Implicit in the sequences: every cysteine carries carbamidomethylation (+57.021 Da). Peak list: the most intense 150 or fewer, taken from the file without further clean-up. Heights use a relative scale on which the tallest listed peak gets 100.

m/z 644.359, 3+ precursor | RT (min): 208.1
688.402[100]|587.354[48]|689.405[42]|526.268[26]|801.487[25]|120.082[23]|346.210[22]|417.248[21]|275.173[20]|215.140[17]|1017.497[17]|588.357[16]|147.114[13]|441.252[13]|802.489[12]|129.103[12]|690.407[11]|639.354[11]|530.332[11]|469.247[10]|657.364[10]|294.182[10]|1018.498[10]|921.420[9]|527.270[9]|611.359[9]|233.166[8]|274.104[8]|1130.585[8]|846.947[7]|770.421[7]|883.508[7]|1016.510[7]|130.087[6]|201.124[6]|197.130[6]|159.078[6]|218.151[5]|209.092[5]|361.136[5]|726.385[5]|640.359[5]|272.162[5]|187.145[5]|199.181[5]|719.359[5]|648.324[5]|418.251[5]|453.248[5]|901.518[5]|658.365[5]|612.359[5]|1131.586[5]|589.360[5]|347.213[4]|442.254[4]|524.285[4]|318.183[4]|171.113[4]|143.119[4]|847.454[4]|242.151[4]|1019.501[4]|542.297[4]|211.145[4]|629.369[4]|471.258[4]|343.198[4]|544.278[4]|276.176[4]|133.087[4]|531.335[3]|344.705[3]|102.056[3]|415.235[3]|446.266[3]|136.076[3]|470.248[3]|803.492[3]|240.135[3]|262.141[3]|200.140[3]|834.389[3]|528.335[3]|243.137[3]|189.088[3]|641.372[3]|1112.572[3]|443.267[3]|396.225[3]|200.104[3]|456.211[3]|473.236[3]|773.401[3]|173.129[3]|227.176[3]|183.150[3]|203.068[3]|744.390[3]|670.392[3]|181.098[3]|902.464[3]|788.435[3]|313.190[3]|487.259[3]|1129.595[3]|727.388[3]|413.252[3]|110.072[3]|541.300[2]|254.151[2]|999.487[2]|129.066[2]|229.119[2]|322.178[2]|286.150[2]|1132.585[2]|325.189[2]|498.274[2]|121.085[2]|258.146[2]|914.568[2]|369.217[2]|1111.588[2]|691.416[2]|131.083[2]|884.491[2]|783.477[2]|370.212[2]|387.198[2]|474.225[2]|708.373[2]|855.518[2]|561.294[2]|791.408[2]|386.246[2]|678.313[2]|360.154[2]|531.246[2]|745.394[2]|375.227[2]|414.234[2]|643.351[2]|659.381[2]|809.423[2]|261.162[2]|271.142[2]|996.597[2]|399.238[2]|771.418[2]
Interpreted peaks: 147.114 y1+, 218.151 y2+, 275.173 y3+, 346.210 y4+, 417.248 y5+, 530.332 y6+, 587.354 y7+, 294.182 y7++, 688.402 y8+, 344.705 y8++, 801.487 y9+, 914.568 y10+, 901.518 y19++, 487.259 b4+, 544.278 b5+, 657.364 b6+, 744.390 b7+, 902.464 b9+, 1017.497 b10+, 1130.585 b11+, 129.103 y1-H2O+, 130.087 y1-NH3+, 200.140 y2-H2O+, 201.124 y2-NH3+, 258.146 y3-NH3+, 670.392 y8-H2O+, 783.477 y9-H2O+, 209.092 b2-H2O+, 322.178 b3-H2O+, 469.247 b4-H2O+, 526.268 b5-H2O+, 639.354 b6-H2O+, 726.385 b7-H2O+, 999.487 b10-H2O+, 1112.572 b11-H2O+, 102.056 a1+, 629.369 a6+, 129.066 AG internal, 131.083 TG-CO internal, 143.119 GI-CO internal, 159.078 TG internal, 171.113 GI internal, 183.150 PL-CO internal, 187.145 IT-CO internal, 189.088 ST internal, 197.130 IT-H2O internal, 199.181 LI-CO internal, 200.104 AAG internal, 211.145 PL internal, 215.140 IT internal, 227.176 LI internal, 229.119 N[Deamidated]L internal, 233.166 LF-CO internal, 242.151 GLA internal, 254.151 ITG-H2O internal, 261.162 LF internal, 271.142 AAGA internal, 272.162 ITG internal, 274.104 TGN[Deamidated] internal, 313.190 GLAA internal, 318.183 LFG internal, 343.198 TGLA internal, 361.136 STGN[Deamidated] internal, 415.235 PLFG internal, 120.082 imm F, 121.085 imm F isotope, 276.176 y3+ isotope, 347.213 y4+ isotope, 418.251 y5+ isotope, 470.248 b4-H2O+ isotope, 527.270 b5-H2O+ isotope, 531.335 y6+ isotope, 588.357 y7+ isotope, 589.360 y7+ 2nd isotope, 640.359 b6-H2O+ isotope, 658.365 b6+ isotope, 689.405 y8+ isotope, 690.407 y8+ 2nd isotope, 691.416 y8+ 3rd isotope, 727.388 b7-H2O+ isotope, 745.394 b7+ isotope, 802.489 y9+ isotope, 803.492 y9+ 2nd isotope, 1018.498 b10+ isotope, 1019.501 b10+ 2nd isotope, 1131.586 b11+ isotope, 1132.585 b11+ 2nd isotope
Ranking: {"EPLFGISTGN[Deamidated]LITGLAAGAK": 0.99}
Elemental formula: C87H143N21O28
Share of listed intensity explained: 77%
Neutral mass: 1930.055 Da

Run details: Species: Homo sapiens. Sample conditions: method: Q Exactive, LC-MS/MS. enzyme=trypsin. Fragmentation = HCD.